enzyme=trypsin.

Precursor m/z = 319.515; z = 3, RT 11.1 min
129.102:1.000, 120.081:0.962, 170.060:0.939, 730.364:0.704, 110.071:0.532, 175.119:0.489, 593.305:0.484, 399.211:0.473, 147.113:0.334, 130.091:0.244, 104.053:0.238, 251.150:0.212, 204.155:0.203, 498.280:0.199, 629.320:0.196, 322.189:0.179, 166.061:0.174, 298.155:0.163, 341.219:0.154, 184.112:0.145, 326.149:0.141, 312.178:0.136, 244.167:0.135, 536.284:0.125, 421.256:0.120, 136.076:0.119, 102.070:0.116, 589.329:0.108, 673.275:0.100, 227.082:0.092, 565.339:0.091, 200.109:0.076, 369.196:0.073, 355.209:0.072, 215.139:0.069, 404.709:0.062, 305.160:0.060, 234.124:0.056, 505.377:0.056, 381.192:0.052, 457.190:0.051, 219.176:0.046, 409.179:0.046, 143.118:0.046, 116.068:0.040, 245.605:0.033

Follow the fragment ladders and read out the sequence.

A precursor at m/z 319.515 with charge 3+ means a neutral mass of 955.523 Da.

For the y series, read from the C-terminus and start from water plus a proton (19.018):
y1 175.119: +156.101 = R
y2 322.189: +147.070 = F
y 593.305: +271.116 = perhaps D + R (order unknown)
y 730.364: +137.059 = H
From: last y ion; to: whole peptide (MH+); difference: 226.17 = maybe L/I + L/I

b series, reading in from the N-terminus, initial value a proton (1.007):
b 421.256: +420.249 = a gap, left open
b 536.284: +115.028 = D
From the last b ion to the whole peptide (MH+, less water): 402.24 = a gap, left open

The complement of y 593.305 lies 57.02 from b 421.256: G
The complement of y 322.189 lies 99.06 from b 536.284: V

Combined: (226.17 Da)HGDVFR. These steps give only the mass of each gap.

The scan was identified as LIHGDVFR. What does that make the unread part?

226.17 = LI (calculated 226.168)
The whole peptide comes to 955.524 Da, against 955.523 measured.

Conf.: almost certain, 99%
Peak assignments:
110.071 H immonium
120.081 F immonium
175.119 y1
305.160 y2-17
322.189 y2
421.256 b4
536.284 b5
593.305 y5
730.364 y6